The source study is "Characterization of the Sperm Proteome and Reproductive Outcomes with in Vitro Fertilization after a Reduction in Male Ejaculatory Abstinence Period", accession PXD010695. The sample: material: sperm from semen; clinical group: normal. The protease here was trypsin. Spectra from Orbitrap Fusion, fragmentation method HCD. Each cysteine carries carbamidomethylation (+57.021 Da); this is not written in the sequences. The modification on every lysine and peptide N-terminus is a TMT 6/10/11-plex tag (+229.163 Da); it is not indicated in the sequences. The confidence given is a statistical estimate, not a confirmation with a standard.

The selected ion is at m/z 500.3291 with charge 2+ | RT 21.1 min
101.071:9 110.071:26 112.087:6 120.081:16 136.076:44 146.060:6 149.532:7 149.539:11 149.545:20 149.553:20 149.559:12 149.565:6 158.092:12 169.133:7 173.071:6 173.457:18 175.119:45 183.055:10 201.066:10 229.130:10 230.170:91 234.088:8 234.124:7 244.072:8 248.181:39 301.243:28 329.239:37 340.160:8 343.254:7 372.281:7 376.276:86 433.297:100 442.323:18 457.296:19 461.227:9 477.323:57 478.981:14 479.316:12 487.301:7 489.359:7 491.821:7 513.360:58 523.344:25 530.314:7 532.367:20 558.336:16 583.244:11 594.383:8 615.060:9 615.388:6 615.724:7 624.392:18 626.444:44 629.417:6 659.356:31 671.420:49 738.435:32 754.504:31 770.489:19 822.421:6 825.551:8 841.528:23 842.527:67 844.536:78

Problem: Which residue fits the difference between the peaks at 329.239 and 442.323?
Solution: The gap amounts to 113.084; the matching residue is leucine or isoleucine (L/I) at residue mass 113.084.

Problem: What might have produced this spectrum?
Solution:
1. VLALQAR - 99%

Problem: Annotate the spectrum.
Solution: 101.07 (Imm-Q); 112.09 (Imm-R-NH3); 158.09 (y1-NH3); 175.12 (y1); 229.13 (y2-NH3); 230.17 (cleaved tag); 301.24 (a1); 329.24 (b1); 442.32 (b2); 487.30 (y4); 491.82 (p-NH3(2+)); 513.36 (b3); 558.34 (y5); 626.44 (b4); 671.42 (y6); 754.50 (b5)

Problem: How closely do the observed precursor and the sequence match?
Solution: The mass error is -0.3 ppm, as the calculated m/z is 500.3293.